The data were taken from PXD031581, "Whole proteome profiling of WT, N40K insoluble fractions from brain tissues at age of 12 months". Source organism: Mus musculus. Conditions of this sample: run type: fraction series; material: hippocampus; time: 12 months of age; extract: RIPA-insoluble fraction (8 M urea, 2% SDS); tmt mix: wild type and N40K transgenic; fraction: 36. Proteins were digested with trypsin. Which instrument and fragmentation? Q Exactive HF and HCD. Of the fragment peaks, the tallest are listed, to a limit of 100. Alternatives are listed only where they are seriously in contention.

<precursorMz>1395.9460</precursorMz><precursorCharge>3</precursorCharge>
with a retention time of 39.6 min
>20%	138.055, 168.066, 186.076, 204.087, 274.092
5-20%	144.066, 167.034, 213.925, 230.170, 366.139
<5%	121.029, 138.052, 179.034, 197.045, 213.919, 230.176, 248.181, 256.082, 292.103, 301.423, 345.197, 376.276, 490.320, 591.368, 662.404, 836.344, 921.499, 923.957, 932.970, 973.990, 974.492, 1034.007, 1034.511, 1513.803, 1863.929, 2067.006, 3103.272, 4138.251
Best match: [TMT6plex]-DYGNYTC[Carbamidomethyl]VATNK[TMT6plex] with an N-glycan of about 2321 Da, composition not settled, taking the precursor as the M+1 isotope peak (prob. 0.90)
Neutral mass: 4184.816 Da
Assigned peaks: HexNAc fragment oxonium 138.055; HexNAc fragment oxonium 144.066; HexNAc-2H2O oxonium 168.066; HexNAc-H2O oxonium 186.076; HexNAc oxonium 204.087; intact tag 230.170; b1 345.197; HexHexNAc oxonium 366.139; y1 376.276; y2 490.320; y3 591.368; y4 662.404; y6 921.499; Y1^2+ 1034.007; Y1^2+ isotope 1034.511; Y0 1863.929; Y1 2067.006